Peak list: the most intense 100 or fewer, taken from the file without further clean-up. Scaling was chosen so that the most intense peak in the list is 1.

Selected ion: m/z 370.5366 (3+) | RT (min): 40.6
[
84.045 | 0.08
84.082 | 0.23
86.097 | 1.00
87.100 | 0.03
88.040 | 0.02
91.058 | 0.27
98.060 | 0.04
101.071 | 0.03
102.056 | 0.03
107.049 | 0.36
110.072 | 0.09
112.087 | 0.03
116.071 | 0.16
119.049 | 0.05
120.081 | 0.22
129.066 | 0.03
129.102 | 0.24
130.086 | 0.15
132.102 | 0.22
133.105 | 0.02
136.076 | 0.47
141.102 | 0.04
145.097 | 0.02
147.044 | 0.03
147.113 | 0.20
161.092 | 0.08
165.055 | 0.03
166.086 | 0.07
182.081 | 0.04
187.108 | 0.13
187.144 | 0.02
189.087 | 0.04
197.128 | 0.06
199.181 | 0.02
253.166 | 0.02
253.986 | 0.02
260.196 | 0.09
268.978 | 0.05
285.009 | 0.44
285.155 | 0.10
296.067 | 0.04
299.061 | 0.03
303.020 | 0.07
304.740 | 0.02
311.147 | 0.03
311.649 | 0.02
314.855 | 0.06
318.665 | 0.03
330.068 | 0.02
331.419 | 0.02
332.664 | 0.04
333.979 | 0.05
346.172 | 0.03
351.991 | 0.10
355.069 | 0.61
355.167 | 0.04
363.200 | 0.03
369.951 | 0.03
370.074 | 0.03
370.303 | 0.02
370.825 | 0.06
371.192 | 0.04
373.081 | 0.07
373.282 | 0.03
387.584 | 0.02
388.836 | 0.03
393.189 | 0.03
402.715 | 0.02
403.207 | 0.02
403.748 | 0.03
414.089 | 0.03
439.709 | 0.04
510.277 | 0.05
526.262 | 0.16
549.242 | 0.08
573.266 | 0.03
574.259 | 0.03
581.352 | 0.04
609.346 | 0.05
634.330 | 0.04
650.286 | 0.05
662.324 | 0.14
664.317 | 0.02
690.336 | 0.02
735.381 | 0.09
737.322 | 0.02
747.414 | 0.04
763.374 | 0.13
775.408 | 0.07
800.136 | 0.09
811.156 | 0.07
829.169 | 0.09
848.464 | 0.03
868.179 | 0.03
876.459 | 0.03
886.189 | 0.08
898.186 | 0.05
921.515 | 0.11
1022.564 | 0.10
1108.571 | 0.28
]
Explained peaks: 147.113 (y1 +K); 260.196 (y2 +I); 373.282 (y3 +L); 187.144 (y3^2+); 403.748 (y6^2+ +RNY); 921.515 (y7 +D); 1022.564 (y8 +T); 189.087 (b2 +ST); 574.259 (b5 +DRN); 737.322 (b6 +Y); 129.102 (y1-H2O); 130.086 (y1-NH3); 161.092 (a2); 549.242 (internal DRNY); 84.082 (Imm-K-NH3); 86.097 (Imm-L/I); 88.040 (Imm-D); 112.087 (Imm-R-NH3); 136.076 (Imm-Y); 87.100 (Imm-L/I isotope)
Putative peptide: STDRNYLIK - 99%
Intensity explained: 33%
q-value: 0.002
From protein: Leucine-rich repeat and guanylate kinase domain-containing protein (LRGUK, Q96M69)
Precursor neutral mass: 1108.588 Da

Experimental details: In terms of species, the sample is from Homo sapiens. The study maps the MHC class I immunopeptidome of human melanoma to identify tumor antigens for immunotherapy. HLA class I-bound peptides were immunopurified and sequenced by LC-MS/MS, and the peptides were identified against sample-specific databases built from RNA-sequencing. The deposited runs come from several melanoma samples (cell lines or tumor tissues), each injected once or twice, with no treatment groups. Sample conditions: extract: MHC class I immunoprecipitated peptides. Sample preparation did not include digestion with a protease. Acquisition instrument: orbitrap.